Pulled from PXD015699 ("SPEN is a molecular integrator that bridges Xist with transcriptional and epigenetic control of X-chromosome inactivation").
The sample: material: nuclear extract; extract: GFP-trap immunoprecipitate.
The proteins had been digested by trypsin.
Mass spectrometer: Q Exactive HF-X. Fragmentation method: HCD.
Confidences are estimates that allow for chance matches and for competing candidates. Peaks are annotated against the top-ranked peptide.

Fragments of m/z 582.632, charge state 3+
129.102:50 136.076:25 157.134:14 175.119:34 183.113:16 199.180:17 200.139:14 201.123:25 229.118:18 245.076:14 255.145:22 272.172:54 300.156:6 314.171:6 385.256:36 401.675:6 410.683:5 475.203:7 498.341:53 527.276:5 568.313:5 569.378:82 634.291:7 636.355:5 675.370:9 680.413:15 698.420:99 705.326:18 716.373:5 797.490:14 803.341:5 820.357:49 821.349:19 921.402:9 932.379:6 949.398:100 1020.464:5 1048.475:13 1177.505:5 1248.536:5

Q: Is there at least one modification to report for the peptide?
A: The answer is no.

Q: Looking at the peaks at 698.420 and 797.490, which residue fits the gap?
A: The distance between the peaks is 99.070, which fits the residue mass of valine (V), 99.068.

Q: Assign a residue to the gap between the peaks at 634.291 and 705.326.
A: The difference is 71.035, which corresponds to alanine (A), residue mass 71.037.

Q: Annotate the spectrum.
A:
- 175.119: y1 +R
- 272.172: y2 +P
- 385.256: y3 +I
- 498.341: y4 +I
- 569.378: y5 +A
- 698.420: y6 +E
- 797.490: y7 +V
- 634.291: b5
- 705.326: b6 +A
- 820.357: b7 +D
- 410.683: b7++
- 949.398: b8 +E
- 475.203: b8++
- 1048.475: b9 +V
- 1177.505: b10 +E
- 1248.536: b11 +A
- 255.145: y2-NH3
- 680.413: y6-H2O
- 803.341: b7-NH3
- 401.675: b7-H2O++
- 932.379: b8-NH3
- 921.402: a8
- 201.123: internal EV-CO
- 229.118: internal EV
- 245.076: internal DE
- 300.156: internal VEA
- 314.171: internal EAI

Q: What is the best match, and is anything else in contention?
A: NTRDFADEVEAIIPR
ID confidence: confident

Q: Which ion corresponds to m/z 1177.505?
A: The signal at m/z 1177.505 is annotated b10: the first 10 residues (NTRDFADEVE), charge 1+.

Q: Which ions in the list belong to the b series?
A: b5, b6, b7, b8, b9, b10 and b11.

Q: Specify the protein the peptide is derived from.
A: Ribonuclease P protein subunit p38 (Rpp38, Q80UU2), residues 180 to 194.

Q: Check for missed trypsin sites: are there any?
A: Missed sites: 1, after R3.